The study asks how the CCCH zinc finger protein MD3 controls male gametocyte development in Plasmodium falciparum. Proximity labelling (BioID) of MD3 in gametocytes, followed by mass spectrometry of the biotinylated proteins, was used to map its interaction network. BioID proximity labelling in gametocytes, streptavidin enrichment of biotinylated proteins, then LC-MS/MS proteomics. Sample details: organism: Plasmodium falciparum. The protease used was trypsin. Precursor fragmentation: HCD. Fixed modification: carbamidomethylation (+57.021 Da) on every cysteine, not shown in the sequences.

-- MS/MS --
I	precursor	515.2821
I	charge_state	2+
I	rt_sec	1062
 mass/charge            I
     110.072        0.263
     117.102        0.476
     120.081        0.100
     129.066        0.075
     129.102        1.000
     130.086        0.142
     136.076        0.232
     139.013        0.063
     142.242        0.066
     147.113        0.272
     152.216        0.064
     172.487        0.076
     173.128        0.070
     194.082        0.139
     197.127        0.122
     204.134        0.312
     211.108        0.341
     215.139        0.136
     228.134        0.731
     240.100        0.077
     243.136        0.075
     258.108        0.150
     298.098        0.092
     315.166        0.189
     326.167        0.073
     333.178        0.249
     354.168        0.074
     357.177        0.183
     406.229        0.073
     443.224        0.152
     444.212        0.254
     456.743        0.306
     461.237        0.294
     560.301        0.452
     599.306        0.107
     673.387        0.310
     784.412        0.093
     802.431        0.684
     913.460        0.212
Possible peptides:
1. VQEIVQEGK: 99%
Modified residues: none
Formula: C44H76N12O16
Calculated mass: 1028.5502 Da
Bonds covered: 7 of 8
Precursor neutral mass: 1028.550 Da
Stretches of unproven order: V1-Q2
Peak identities: 147.113 (y1), 204.134 (y2), 333.178 (y3), 461.237 (y4), 560.301 (y5), 673.387 (y6), 802.431 (y7), 228.134 (b2), 357.177 (b3), 129.102 (y1-18), 130.086 (y1-17), 315.166 (y3-18), 443.224 (y4-18), 444.212 (y4-17), 784.412 (y7-18), 913.460 (y8-17), 456.743 (y8-18^2), 211.108 (b2-17), 215.139 (int(EI-28)), 240.100 (int(QE-18)), 243.136 (int(EI)), 258.108 (int(QE))